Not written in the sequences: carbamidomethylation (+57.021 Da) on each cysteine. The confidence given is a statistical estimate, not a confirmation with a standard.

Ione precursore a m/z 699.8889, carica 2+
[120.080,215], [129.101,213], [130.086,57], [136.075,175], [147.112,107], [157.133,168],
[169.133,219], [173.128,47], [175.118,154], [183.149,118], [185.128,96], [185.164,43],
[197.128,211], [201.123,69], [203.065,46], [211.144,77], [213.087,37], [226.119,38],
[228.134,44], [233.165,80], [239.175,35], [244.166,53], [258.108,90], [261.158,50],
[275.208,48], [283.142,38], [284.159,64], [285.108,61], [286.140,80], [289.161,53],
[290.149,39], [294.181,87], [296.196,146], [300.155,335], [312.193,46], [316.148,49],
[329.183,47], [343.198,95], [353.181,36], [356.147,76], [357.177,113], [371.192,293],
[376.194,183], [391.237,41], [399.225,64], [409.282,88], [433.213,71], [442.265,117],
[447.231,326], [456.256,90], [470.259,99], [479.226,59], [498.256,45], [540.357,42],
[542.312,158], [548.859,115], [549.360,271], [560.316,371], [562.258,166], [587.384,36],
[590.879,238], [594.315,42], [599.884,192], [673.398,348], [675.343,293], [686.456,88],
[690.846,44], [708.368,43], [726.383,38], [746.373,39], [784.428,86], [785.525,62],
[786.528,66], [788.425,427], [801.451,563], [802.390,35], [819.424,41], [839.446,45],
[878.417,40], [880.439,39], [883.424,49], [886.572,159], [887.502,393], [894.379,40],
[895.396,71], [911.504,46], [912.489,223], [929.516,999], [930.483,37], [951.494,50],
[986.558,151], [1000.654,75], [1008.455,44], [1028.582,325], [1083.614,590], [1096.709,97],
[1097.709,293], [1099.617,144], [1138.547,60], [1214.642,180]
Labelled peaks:
175.12,y1
289.16,y2
376.19,y3
447.23,y4
560.32,y5
673.40,y6
801.45,y7
929.52,y8
1028.58,y9
1099.62,y10
1214.64,y11
185.13,b2
300.16,b3
371.19,b4
470.26,b5
726.38,b7
784.43,y7-NH3
911.50,y8-H2O
912.49,y8-NH3
456.26,y8-H2O^2
353.18,b4-H2O
708.37,b7-H2O
157.13,a2
343.20,a4
442.27,a5
228.13,int VQ
258.11,int ADA
286.14,int DAV
357.18,int ADAV
Call: LADAVQQLLASNR
Confidence in the match: confident
Runners-up: none
Calculated monoisotopic mass: 1397.7627 Da; Precursor mass error: +0.4 ppm; Intensity explained: 43%; Backbone bonds with an ion: 11 of 12; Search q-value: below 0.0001

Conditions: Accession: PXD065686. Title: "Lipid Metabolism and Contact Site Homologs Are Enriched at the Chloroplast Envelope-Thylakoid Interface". The sample was obtained from Lathyrus oleraceus. Conditions of this sample: material: chloroplast membrane fraction; extract: sucrose gradient membrane fraction, in-gel tryptic digest. Proteolytic enzyme: trypsin. Mass spectrometer: Orbitrap Eclipse.